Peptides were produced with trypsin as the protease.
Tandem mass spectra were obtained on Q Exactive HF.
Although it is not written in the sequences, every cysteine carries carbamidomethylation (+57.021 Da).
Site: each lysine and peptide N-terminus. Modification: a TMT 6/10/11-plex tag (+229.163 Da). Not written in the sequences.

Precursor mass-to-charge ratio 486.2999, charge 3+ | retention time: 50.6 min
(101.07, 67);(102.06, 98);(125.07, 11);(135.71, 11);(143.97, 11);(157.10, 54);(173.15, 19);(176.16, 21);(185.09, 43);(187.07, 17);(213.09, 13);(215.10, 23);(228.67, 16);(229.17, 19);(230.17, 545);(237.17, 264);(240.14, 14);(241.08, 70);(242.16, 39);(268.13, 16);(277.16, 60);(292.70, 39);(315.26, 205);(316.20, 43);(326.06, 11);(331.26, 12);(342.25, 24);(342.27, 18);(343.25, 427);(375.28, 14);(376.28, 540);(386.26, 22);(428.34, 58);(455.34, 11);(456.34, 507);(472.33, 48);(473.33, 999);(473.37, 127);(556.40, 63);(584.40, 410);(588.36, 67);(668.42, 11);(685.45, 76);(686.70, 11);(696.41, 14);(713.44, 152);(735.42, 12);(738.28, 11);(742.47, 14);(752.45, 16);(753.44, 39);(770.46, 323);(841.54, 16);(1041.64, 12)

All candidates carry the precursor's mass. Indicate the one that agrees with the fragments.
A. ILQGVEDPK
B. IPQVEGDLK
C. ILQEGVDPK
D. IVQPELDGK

C (ILQEGVDPK). Matched b and y ion counts: 7 for A, 2 for B, 9 for C and 2 for D.

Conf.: confident, 99%
Assigned peaks: y2 473.33; cleaved tag 230.17; y1 376.28; b2 456.34; b1 343.25; b3 584.40; b5 770.46; y2²⁺ 237.17; a1 315.26; b4 713.44; immonium E 102.06; a4 685.45; y3 588.36; immonium Q 101.07; a3 556.40; a2 428.34; internal-GV 157.10; internal-DP-CO 185.09; b5-NH3 753.44; internal-VD 215.10; internal-EG 187.07; b5-H2O 752.45; b4-NH3 696.41; a5 742.47; internal-DP 213.09